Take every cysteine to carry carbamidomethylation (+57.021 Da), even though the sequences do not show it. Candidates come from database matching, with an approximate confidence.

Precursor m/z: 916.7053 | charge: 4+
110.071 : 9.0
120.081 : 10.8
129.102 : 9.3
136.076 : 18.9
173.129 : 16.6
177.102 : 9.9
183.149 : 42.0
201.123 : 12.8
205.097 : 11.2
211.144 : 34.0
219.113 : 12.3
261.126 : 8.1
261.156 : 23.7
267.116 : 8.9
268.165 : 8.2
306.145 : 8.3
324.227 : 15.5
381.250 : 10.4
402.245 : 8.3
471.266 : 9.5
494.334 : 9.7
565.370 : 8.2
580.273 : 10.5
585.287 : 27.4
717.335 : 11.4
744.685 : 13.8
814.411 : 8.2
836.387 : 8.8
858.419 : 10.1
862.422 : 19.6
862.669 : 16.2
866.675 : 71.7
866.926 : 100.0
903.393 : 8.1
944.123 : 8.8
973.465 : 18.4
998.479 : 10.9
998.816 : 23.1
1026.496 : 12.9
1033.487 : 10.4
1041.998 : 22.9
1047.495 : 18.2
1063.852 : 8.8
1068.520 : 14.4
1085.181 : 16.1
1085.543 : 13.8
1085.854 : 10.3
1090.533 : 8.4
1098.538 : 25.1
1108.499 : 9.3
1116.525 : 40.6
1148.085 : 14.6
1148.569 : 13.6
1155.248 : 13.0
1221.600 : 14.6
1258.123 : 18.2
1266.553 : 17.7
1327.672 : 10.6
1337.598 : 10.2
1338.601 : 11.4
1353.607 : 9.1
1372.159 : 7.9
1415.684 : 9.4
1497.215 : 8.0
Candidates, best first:
1) VTPLLM[+15.9949]YSDLGYVIHGRINVQFNNGEHGFDNK 90%
Theoretical neutral mass: 3662.7940 Da
Mass error: -0.5 ppm
Intensity explained: 53%
Bond coverage: 15 of 31
Protein match: Ectonucleotide pyrophosphatase/phosphodiesterase family member 7 (ENPP7, Q6UWV6)
Residues: 327-358
Measured neutral mass: 3662.792 Da
Matched peaks: Imm-H = 110.071, Imm-F = 120.081, y1-H2O = 129.102, Imm-Y = 136.076, a2 = 173.129, b2 = 201.123, y2 = 261.156, internal PLL = 324.227, internal PLLM[+15.9949] = 471.266, y5 = 580.273, y6 = 717.335, y30^4 = 866.675, y30^4 isotope = 866.926, y8 = 903.393, y25^3 = 944.123, y17^2 = 973.465, y26^3 = 998.479, y26^3 isotope = 998.816, y18-NH3^2 = 1033.487, y18^2 = 1041.998, y27^3 = 1047.495, y28^3 = 1085.181, y19^2 = 1098.538, y20^2 = 1148.085, y30^3 = 1155.248, y22^2 = 1258.123, y24^2 = 1372.159, y25^2 = 1415.684, y26^2 = 1497.215

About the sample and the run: Species: Homo sapiens. Digestion: trypsin. These are HCD spectra.